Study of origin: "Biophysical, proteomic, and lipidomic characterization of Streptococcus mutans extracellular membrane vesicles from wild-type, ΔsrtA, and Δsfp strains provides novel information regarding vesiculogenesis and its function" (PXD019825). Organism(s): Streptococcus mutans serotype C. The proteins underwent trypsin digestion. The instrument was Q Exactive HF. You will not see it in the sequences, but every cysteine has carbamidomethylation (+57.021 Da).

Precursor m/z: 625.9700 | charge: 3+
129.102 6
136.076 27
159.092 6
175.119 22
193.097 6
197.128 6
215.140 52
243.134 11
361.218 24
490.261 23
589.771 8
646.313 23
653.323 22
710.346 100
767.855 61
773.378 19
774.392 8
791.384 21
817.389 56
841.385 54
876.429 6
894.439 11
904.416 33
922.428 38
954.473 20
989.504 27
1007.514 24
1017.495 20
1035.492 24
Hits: no peptide assigned